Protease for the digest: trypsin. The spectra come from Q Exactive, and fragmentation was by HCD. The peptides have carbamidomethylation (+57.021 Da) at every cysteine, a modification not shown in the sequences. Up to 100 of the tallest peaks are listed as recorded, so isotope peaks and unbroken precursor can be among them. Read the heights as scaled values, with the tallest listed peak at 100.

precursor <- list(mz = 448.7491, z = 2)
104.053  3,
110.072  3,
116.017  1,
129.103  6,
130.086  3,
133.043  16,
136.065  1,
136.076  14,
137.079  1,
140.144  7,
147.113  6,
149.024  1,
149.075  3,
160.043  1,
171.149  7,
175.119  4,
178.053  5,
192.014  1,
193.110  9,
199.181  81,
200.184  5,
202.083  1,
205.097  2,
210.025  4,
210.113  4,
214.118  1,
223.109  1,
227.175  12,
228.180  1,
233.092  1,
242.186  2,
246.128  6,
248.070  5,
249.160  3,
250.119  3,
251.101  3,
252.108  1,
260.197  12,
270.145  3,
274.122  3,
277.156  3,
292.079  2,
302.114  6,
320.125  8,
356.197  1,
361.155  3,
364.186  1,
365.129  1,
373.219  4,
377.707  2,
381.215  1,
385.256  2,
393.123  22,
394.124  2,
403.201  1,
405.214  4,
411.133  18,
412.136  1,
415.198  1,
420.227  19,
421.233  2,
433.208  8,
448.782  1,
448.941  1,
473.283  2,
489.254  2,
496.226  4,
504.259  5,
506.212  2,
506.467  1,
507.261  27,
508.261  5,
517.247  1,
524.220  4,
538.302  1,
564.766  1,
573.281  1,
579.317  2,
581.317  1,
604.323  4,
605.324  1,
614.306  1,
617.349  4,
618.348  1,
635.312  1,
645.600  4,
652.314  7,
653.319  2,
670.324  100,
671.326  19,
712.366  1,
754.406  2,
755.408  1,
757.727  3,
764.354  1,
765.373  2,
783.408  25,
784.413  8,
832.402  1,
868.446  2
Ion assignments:
147.113	y1 +K
260.197	y2 +L
420.227	y3 +C
507.261	y4 +S
670.324	y5 +Y
783.408	y6 +I
227.175	b2 +II
129.103	y1-H2O
130.086	y1-NH3
242.186	y2-H2O
403.201	y3-NH3
489.254	y4-H2O
652.314	y5-H2O
199.181	a2
223.109	int(YS-CO)
233.092	int(YS-H2O)
246.128	int(CL-CO)
248.070	int(SC)
249.160	int(IY-CO)
251.101	int(YS)
274.122	int(CL)
277.156	int(IY)
361.155	int(SCL)
364.186	int(IYS)
393.123	int(YSC-H2O)
411.133	int(YSC)
524.220	int(IYSC)
133.043	imm. C(cam)
136.076	imm. Y
137.079	imm. Y iso1
200.184	a2 iso1
228.180	b2 iso1
394.124	int(YSC-H2O) iso1
412.136	int(YSC) iso1
421.233	y3 iso1
508.261	y4 iso1
653.319	y5-H2O iso1
671.326	y5 iso1
784.413	y6 iso1
Peptide: IIYSCLK - 99%
Mods: only the fixed ones
Elemental formula: C41H69N9O11S
Monoisotopic mass: 895.4837 Da
Precursor mass error: -0.1 ppm
Matched intensity: 74%
Protein match: Signal transducer and activator of transcription 1-alpha/beta (STAT1, P42224)
Protein positions: 104-110
Protein's organism: Homo sapiens
Residues the ladder does not order: none